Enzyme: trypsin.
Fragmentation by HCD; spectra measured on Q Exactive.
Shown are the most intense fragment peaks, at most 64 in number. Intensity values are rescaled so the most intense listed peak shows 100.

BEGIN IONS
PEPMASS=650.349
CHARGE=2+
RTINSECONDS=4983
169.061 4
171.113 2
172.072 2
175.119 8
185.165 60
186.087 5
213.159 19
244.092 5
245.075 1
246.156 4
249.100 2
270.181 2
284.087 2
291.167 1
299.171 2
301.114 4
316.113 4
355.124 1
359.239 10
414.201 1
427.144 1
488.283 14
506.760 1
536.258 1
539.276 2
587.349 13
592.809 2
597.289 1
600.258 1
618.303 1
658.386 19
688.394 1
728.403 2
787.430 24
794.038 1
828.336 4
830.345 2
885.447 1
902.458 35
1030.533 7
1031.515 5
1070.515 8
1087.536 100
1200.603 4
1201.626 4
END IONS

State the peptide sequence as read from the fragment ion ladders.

Precursor m/z 650.349, charge 2+, neutral mass 1298.683 Da.

Starting from water plus a proton (19.018), the y series reads from the C-terminus:
y1 175.119: +156.101 = R
y2 246.156: +71.037 = A
y3 359.239: +113.083 = L/I
y4 488.283: +129.044 = E
y5 587.349: +99.066 = V
y6 658.386: +71.037 = A
y7 787.430: +129.044 = E
y8 902.458: +115.028 = D
y10 1087.536: +185.078 = maybe A + N, or G + Q; order not shown
Remaining mass between the last y ion and MH+: 212.15 = maybe L/I + V; order not shown

Start at 1.007 (a proton) and follow the b series from the N-terminus:
b2 213.159: +212.152 = maybe L/I + V; order not shown
b3 270.181: +57.022 = G

The complement of y 902.458 lies 128.06 from b 270.181: Q

Reading, N- to C-terminus: <212.152>GQDEAVELAR (unresolved stretches are given as masses). L stands for leucine or isoleucine, which have the same mass.

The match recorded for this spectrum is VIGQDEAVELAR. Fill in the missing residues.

The gap of 212.152 is VI, calculated 212.152.
Peptide mass: 1298.683 Da (calculated).

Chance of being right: 99%
Peak labels:
mz,ion
175.119,y1
246.156,y2
359.239,y3
488.283,y4
587.349,y5
658.386,y6
787.430,y7
902.458,y8
1087.536,y10
213.159,b2
270.181,b3
506.760,y9-H2O²⁺
1070.515,y10-NH3
185.165,a2
171.113,IG internal
186.087,GQ internal
244.092,QD internal
245.075,DE internal
299.171,IGQ internal
301.114,GQD internal
316.113,DEA internal
414.201,IGQD internal